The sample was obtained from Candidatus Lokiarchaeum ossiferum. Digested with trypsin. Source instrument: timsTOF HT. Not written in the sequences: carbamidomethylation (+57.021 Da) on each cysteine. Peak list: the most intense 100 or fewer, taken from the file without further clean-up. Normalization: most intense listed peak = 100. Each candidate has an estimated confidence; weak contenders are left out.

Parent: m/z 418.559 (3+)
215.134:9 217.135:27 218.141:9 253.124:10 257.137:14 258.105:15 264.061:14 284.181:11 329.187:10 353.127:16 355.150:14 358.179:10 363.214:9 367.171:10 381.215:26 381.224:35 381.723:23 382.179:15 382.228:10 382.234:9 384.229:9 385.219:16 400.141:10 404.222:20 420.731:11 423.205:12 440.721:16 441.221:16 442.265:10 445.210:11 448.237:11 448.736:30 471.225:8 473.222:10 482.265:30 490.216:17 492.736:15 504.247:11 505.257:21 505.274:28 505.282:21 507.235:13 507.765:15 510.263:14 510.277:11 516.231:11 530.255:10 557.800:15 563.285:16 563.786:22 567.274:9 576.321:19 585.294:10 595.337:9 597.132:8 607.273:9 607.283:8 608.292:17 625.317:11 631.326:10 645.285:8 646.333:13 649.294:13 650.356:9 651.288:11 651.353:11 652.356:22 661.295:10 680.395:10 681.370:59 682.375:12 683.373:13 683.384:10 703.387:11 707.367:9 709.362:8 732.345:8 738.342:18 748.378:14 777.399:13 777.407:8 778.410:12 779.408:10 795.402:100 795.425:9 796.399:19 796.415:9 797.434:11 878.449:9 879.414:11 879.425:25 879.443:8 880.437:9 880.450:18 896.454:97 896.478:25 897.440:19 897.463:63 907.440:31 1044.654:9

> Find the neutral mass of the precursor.
1252.655 Da, obtained as 3 × (m/z − 1.00728).

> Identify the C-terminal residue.
Lysine (K).

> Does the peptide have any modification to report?
No, nothing to report.

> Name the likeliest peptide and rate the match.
{"MIITNSNVPHK": "99%"}

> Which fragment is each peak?
* 217.135 = a(2)
* 363.214 = y(3)-H2O
* 381.224 = y(3)
* 382.228 = y(3) isotope
* 442.265 = internal IITN
* 448.736 = y(8)^2
* 505.274 = y(9)^2
* 681.370 = y(6)
* 682.375 = y(6) isotope
* 683.384 = y(6) 2nd isotope
* 777.399 = y(7)-H2O
* 795.402 = y(7)
* 796.399 = y(7) isotope
* 878.449 = y(8)-H2O
* 879.425 = y(8)-NH3
* 896.454 = y(8)
* 897.463 = y(8) isotope

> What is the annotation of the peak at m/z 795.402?
That's y(7) at m/z 795.402, in other words the last 7 residues (NSNVPHK), charge 1+.

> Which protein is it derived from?
Galactokinase (galK, A0ABY6HQW0), residues 206 to 216.